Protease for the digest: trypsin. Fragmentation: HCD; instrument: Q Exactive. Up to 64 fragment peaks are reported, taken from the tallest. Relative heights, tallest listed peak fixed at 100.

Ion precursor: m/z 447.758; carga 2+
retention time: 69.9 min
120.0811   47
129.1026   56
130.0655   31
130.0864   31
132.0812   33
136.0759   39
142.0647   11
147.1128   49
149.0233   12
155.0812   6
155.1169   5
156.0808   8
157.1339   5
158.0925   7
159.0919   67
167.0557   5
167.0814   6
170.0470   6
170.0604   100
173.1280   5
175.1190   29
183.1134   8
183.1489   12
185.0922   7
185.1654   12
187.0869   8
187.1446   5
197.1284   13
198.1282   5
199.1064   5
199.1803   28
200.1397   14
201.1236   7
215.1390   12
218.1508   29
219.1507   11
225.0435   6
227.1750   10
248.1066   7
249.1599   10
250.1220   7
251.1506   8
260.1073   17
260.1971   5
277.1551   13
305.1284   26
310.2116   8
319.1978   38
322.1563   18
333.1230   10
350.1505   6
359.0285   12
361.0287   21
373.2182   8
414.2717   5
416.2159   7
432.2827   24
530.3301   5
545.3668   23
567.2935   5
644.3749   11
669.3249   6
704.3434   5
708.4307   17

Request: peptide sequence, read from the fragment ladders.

For precursor m/z 447.758 and charge 2+: neutral mass 893.501 Da.

y ladder as read from the C-terminus, with water plus a proton (19.018) as the base:
y1 147.1128: +128.0950 = K
y2 218.1508: +71.0380 = A
y3 319.1978: +101.0470 = T
y4 432.2827: +113.0849 = L/I
y5 545.3668: +113.0841 = L/I
y6 708.4307: +163.0639 = Y
Going from the last y ion to the whole peptide (MH+): 186.08 = W

The matched peptide reads WYILTAK and has a calculated mass of 893.501 Da. The ladders do not distinguish L from I.

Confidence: very high
Peak annotations: 159.0919 [immonium W], 129.1026 [y1-H2O], 147.1128 [y1], 136.0759 [immonium Y], 319.1978 [y3], 130.0864 [y1-NH3], 218.1508 [y2], 432.2827 [y4], 545.3668 [y5], 322.1563 [a2], 708.4307 [y6], 200.1397 [y2-H2O], 201.1236 [y2-NH3], 350.1505 [b2], 414.2717 [y4-H2O]